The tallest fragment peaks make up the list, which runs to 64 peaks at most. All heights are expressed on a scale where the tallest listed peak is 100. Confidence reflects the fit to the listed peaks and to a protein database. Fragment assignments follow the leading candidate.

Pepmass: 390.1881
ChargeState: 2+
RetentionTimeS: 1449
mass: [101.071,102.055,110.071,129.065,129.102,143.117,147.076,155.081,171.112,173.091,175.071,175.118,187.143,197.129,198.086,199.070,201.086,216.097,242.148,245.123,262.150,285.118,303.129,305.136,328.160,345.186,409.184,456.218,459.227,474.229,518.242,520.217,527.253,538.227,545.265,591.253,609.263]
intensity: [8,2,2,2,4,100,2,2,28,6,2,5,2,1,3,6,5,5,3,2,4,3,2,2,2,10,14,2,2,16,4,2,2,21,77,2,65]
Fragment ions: {"175.118": "y1", "262.150": "y2", "409.184": "y3", "538.227": "y4", "609.263": "y5", "305.136": "y5(2+)", "171.112": "b2", "242.148": "b3", "245.123": "y2-NH3", "345.186": "y3-CH4SO", "474.229": "y4-CH4SO", "520.217": "y4-H2O", "545.265": "y5-CH4SO", "591.253": "y5-H2O", "143.117": "a2", "173.091": "AE-CO internal", "201.086": "AE internal", "102.055": "E immonium"}
Candidate: GLAEM(ox)SR
Match confidence: confident
Mods: oxidation on M5 | Molecular formula: C30H54N10O12S | Theoretical neutral mass: 778.3643 Da | Share of listed intensity explained: 86% | Cleavages seen: 5 of 6 | Species: Vibrio cholerae

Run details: The origin of the sample is Vibrio cholerae O1 biovar El Tor str. N16961. Conditions of this sample: material: cell lysate immunoprecipitate; genotype: wild type with SPA-tagged vcdP over-expression plasmid; treatment: anti-FLAG pull-down; medium: LB; time: mid-log phase. Cleaved with trypsin. Instrument: Q Exactive Plus, HCD.